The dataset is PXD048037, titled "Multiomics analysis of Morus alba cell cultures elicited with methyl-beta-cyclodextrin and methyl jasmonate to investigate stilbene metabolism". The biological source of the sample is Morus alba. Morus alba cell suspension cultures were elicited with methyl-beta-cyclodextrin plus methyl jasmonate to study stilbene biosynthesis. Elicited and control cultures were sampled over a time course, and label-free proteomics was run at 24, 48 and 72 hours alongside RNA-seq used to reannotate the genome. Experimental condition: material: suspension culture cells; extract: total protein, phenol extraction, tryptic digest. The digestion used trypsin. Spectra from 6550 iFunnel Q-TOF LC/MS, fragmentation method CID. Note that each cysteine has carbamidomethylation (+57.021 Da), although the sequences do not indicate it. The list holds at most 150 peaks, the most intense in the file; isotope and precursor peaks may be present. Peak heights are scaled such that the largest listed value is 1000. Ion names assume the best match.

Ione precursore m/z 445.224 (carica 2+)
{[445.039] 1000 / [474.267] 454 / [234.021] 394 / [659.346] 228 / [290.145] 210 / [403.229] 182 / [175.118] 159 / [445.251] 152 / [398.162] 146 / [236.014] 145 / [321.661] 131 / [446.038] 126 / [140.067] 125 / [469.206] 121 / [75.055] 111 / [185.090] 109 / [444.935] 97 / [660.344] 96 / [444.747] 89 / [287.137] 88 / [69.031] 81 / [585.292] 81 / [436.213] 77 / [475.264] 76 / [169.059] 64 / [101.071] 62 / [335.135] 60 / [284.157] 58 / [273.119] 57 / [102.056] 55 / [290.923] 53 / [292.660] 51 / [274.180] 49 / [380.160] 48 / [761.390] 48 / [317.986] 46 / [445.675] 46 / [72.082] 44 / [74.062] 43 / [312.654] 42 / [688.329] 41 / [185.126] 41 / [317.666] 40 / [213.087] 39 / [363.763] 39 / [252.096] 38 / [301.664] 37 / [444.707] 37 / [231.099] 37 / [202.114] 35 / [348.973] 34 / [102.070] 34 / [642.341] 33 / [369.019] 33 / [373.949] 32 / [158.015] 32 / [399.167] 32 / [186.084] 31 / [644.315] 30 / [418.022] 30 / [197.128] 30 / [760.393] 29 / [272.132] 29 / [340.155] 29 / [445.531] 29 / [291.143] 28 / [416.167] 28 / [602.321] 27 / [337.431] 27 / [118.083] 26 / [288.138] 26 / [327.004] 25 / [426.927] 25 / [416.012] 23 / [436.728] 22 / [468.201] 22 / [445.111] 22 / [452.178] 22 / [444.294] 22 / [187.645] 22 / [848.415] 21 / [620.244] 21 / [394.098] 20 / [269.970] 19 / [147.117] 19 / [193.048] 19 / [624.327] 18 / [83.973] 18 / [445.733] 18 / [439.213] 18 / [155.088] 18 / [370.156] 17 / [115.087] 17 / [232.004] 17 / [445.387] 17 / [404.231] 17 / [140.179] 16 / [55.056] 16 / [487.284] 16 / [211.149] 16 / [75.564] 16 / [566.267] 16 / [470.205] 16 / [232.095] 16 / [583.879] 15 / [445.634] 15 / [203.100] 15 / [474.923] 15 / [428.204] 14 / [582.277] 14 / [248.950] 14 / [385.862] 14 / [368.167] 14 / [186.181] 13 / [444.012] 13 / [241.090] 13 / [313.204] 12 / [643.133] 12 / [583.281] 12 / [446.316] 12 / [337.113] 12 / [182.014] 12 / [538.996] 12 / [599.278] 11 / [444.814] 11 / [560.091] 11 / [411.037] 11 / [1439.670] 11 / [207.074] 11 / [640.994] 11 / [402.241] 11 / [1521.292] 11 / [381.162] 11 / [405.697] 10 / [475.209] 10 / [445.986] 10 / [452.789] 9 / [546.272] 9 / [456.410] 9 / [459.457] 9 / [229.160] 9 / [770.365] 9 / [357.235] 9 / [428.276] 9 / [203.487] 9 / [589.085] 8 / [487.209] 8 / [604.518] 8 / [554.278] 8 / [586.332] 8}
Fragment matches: y1 +R = 175.118; y2 +D = 290.145; y3 +I = 403.229; y4 +A = 474.267; y5 +Q = 602.321; y5++ = 301.664; y6 +G = 659.346; y7 +T = 760.393; b2 +ET = 231.099; b5 +GQA = 487.209; y2-H2O = 272.132; y2-NH3 = 273.119; y5-NH3 = 585.292; y5-H2O++ = 292.660; y6-NH3++ = 321.661; b2-H2O = 213.087; b4-H2O = 398.162; b5-H2O = 469.206; a1 = 102.056; a2 = 203.100; precursor-H2O++ = 436.213; int(AI) = 185.126; int(TGQ) = 287.137; imm Q = 101.071; int(TGQ) 13C = 288.138; b4-H2O 13C = 399.167; y3 13C = 404.231; b5-H2O 13C = 470.205; y6 13C = 660.344
ID: ETGQAIDR [very strong, 99%]
Calculated mass: 888.4301 Da
Cleavages seen: 7 of 7
Measured neutral mass: 888.433 Da